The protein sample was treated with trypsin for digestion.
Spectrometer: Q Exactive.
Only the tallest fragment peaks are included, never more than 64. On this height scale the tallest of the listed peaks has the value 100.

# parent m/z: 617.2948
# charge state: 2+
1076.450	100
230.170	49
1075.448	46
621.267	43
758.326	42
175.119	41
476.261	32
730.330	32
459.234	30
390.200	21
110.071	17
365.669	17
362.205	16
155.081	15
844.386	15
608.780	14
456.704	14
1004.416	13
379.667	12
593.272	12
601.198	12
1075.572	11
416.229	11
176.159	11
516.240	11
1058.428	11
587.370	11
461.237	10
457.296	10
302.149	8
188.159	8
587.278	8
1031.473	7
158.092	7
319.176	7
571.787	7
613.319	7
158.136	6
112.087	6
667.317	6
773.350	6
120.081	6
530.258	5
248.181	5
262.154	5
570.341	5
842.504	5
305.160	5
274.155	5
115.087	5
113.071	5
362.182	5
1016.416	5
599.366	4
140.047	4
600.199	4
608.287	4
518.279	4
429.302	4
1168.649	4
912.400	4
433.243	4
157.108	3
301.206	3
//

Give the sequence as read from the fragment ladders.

With m/z 617.2948 and charge 2+, the precursor has a neutral mass of 1232.575 Da.

Here is the y series, read from the C-terminus and starting from water plus a proton (19.018):
y1 175.119: +156.101 = R
y(n) 476.261: +301.142 = unidentified residues
y(n) 613.319: +137.058 = H
y(n) 773.350: +160.031 = C(+57.02)
y(n) 844.386: +71.036 = A
Remainder from the last y ion to MH+: 389.20 = C(+57.02) with the terminal +229.16

b-ion series, N-terminus onward, starting at 1.007 (a proton):
b1 390.200: +389.193 = C(+57.02) with the terminal +229.16
b2 461.237: +71.037 = A
b3 621.267: +160.030 = C(+57.02)
b4 758.326: +137.059 = H
b6 912.400: +154.074 = a gap, perhaps G + P
Last b ion to whole peptide (MH+, less water): 303.17 = a gap, perhaps F + R

The complement of y 175.119 lies 147.07 from b 912.400: F

Together the steps give [TMT6plex]-C[Carbamidomethyl]AC[Carbamidomethyl]H[154.074 Da]FR, with each open stretch written as its mass.

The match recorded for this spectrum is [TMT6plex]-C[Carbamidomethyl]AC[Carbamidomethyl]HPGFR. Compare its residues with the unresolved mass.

154.074 Da is PG, whose residues add up to 154.074.
Its calculated mass is 1232.575 Da, and the precursor gives 1232.575.

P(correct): 0.99
Assignments: {"H immonium": 110.071, "R-NH3 immonium": 112.087, "F immonium": 120.081, "PG internal": 155.081, "y1-H2O": 157.108, "y1-NH3": 158.092, "y1": 175.119, "whole tag": 230.170, "PGF internal": 302.149, "y2-NH3": 305.160, "y3-NH3": 362.182, "a1": 362.205, "b4^2": 379.667, "b1": 390.200, "a2": 433.243, "b6^2": 456.704, "y4-NH3": 459.234, "b2": 461.237, "y4": 476.261, "a3": 593.272, "p-H2O^2": 608.287, "p-NH3^2": 608.780, "y5": 613.319, "b3": 621.267, "a4": 730.330, "b4": 758.326, "y6": 773.350, "y7": 844.386, "b6": 912.400}